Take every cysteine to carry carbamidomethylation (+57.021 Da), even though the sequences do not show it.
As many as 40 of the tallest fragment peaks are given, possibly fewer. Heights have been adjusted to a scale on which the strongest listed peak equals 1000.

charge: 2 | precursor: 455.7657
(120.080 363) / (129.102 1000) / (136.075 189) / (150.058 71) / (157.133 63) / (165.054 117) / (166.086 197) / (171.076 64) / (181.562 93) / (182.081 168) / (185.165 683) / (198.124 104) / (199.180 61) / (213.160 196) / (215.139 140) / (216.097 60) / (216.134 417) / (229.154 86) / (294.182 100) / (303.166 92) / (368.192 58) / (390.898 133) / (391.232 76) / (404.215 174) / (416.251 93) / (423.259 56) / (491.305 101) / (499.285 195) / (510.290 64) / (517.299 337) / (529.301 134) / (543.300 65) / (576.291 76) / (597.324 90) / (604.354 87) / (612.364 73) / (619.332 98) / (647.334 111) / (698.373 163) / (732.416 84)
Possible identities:
1) VLTSSKIY (firm)
Chemical formula: C42H71N9O13
Theoretical neutral mass: 909.5171 Da
Error: -0.3 ppm
Share of listed intensity explained: 30%
Bonds covered: 5 of 7
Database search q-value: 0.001
Protein's organism: Homo sapiens
Observed mass: 909.517 Da
Stretches of unproven order: V1-L2, K6-I7
Identified fragments:
(120.080 363) [n/a] / (129.102 1000) [n/a] / (136.075 189) [imm. Y] / (150.058 71) [n/a] / (157.133 63) [n/a] / (165.054 117) [n/a] / (166.086 197) [n/a] / (171.076 64) [n/a] / (181.562 93) [n/a] / (182.081 168) [y1] / (185.165 683) [a2] / (198.124 104) [n/a] / (199.180 61) [n/a] / (213.160 196) [b2] / (215.139 140) [n/a] / (216.097 60) [n/a] / (216.134 417) [n/a] / (229.154 86) [n/a] / (294.182 100) [n/a] / (303.166 92) [internal SSK] / (368.192 58) [n/a] / (390.898 133) [n/a] / (391.232 76) [n/a] / (404.215 174) [internal TSSK] / (416.251 93) [internal SSKI] / (423.259 56) [y3] / (491.305 101) [n/a] / (499.285 195) [n/a] / (510.290 64) [y4] / (517.299 337) [n/a] / (529.301 134) [n/a] / (543.300 65) [n/a] / (576.291 76) [n/a] / (597.324 90) [y5] / (604.354 87) [n/a] / (612.364 73) [n/a] / (619.332 98) [n/a] / (647.334 111) [n/a] / (698.373 163) [y6] / (732.416 84) [n/a]

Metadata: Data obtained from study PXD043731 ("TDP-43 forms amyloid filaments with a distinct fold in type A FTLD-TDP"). organism=Homo sapiens. The proteins were cleaved with chymotrypsin. Acquired on Orbitrap Eclipse with HCD.